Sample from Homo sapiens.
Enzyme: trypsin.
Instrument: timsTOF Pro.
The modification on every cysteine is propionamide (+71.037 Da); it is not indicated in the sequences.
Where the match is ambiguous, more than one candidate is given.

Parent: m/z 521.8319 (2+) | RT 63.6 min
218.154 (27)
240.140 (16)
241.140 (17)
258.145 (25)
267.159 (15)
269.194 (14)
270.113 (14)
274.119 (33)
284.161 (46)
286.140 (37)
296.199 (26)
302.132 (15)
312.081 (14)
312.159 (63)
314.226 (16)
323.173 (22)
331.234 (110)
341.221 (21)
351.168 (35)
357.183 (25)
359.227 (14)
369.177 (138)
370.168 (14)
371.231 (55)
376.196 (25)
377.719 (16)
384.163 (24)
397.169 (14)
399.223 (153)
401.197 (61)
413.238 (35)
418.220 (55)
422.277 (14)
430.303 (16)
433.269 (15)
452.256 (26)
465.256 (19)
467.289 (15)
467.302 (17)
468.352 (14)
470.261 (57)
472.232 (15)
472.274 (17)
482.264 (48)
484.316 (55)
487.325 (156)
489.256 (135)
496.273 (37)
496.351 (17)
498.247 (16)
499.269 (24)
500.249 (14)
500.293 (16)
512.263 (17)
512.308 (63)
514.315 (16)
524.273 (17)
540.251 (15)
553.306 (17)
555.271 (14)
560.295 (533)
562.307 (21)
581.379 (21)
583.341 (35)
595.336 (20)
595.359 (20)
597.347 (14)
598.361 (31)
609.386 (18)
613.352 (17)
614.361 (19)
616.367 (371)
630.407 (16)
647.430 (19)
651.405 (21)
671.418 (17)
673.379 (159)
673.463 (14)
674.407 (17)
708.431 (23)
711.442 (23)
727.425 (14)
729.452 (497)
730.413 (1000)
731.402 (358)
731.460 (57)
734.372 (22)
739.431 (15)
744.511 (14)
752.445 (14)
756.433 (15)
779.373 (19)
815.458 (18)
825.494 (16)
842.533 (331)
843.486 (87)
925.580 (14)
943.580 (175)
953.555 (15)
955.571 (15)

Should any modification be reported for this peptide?
Modifications to report: none.

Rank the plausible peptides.
VTILEGVLAK (confidence 99%)

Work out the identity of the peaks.
729.452 y(7), 616.367 y(6), 842.533 y(8), 943.580 y(9), 487.325 y(5), 399.223 int(LEGV), 331.234 y(3), 286.140 int(EGV), 413.238 int(ILEG), 598.361 y(6)-H2O, 218.154 y(2), 296.199 b(3)-H2O, 711.442 y(7)-H2O, 341.221 int(GVLA), 595.336 b(6)-H2O, 613.352 b(6), 430.303 y(4), 925.580 y(9)-H2O

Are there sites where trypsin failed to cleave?
None were missed.